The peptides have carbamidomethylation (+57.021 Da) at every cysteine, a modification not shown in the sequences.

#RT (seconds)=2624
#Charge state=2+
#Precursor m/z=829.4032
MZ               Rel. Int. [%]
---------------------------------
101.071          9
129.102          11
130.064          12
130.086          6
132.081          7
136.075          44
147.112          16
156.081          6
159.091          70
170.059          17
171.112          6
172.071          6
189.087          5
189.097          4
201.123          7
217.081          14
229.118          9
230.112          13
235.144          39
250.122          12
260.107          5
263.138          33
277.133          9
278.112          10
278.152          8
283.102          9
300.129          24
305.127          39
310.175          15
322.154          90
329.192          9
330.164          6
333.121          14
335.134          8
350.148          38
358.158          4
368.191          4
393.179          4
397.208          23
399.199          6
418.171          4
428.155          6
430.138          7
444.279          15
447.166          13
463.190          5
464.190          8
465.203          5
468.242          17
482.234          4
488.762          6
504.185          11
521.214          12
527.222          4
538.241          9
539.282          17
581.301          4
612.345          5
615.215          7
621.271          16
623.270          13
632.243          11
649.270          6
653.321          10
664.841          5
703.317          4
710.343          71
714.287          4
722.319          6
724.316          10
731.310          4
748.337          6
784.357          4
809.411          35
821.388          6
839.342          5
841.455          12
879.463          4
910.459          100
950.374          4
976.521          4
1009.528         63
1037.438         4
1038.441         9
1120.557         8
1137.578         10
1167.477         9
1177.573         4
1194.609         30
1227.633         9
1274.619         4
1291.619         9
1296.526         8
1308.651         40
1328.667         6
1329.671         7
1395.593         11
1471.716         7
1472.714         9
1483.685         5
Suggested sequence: WYNGQVTVGNAASYK
Posterior probability: 99%
Calculated monoisotopic mass: 1656.7896 Da | Precursor mass error: +1.3 ppm | Explained intensity: 65% | Protein: MAM and LDL-receptor class A domain-containing protein 2-like (LOC116297172, A0A6P8I808) | Position in protein: 613-627 | Precursor neutral mass: 1656.792 Da | Residues whose order the peaks leave open: none
Annotated peaks: 101.071: immonium Q, 129.102: y1-H2O+, 130.086: y1-NH3+, 136.075: immonium Y, 147.112: y1+, 159.091: immonium W, 172.071: int NG, 201.123: int VT, 230.112: int AAS, 278.112: int YN, 300.129: int NGQ, 310.175: y2+, 322.154: a2+, 335.134: int YNG, 350.148: b2+, 397.208: y3+, 399.199: int NGQV, 447.166: b3-NH3+, 463.190: int YNGQ, 464.190: b3+, 468.242: y4+, 504.185: b4-NH3+, 521.214: b4+, 539.282: y5+, 621.271: a5+, 632.243: b5-NH3+, 649.270: b5+, 653.321: y6+, 710.343: y7+, 731.310: b6-NH3+, 748.337: b6+, 809.411: y8+, 910.459: y9+, 1009.528: y10+, 1120.557: y11-NH3+, 1137.578: y11+, 1177.573: y12-NH3+, 1194.609: y12+, 1291.619: y13-NH3+, 1308.651: y13+, 1471.716: y14+, 1472.714: y14+ isotope

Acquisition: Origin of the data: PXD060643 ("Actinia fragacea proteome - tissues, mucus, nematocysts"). The sample comes from Actinia fragacea. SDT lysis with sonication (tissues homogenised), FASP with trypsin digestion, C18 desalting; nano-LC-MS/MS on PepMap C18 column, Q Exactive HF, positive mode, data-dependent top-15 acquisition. Experimental condition: material: nematocysts; extract: SDT buffer protein extract, trypsin digest. Protease used: trypsin. Note that the instrument was Q Exactive HF.